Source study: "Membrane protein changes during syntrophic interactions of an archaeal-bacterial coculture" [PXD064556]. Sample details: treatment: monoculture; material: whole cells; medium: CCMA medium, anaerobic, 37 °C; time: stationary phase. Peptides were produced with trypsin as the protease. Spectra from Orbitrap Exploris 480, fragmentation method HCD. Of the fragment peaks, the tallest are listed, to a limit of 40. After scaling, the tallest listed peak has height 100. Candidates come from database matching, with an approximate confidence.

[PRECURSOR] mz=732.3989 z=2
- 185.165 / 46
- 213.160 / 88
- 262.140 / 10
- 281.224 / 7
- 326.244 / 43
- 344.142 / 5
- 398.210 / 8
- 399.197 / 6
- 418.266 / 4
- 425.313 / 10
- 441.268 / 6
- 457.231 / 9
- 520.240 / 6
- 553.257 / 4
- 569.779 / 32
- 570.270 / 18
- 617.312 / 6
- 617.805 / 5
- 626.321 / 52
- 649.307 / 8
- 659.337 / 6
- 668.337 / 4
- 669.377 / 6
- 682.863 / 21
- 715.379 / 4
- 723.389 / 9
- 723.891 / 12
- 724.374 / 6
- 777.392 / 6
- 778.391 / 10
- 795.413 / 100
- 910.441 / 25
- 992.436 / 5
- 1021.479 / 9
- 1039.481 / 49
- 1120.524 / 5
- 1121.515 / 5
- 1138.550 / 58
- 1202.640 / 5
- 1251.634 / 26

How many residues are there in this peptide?
Length: 13 residues.

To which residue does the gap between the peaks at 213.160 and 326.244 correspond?
The residue mass of leucine or isoleucine (L/I) is 113.084, which matches the gap of 113.084.

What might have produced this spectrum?
  VLIVEDPKGNHDK - 0.99

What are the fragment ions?
262.140 = y2, 399.197 = y3, 570.270 = y5, 795.413 = y7, 398.210 = y7^2, 910.441 = y8, 1039.481 = y9, 520.240 = y9^2, 1138.550 = y10, 569.779 = y10^2, 1251.634 = y11, 626.321 = y11^2, 682.863 = y12^2, 213.160 = b2, 326.244 = b3, 425.313 = b4, 669.377 = b6, 778.391 = y7-17, 1021.479 = y9-18, 1121.515 = y10-17, 617.312 = y11-18^2, 617.805 = y11-17^2, 185.165 = a2, 723.389 = p-18^2, 723.891 = p-17^2, 457.231 = int. IVED, 649.307 = int. PKGNHD

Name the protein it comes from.
Uncharacterized protein (MMP1498, Q6LX54, Methanococcus maripaludis), residues 130 to 142.

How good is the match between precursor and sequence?
+3.6 ppm, based on a calculated m/z of 732.3963.

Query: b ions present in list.
b2, b3, b4 and b6.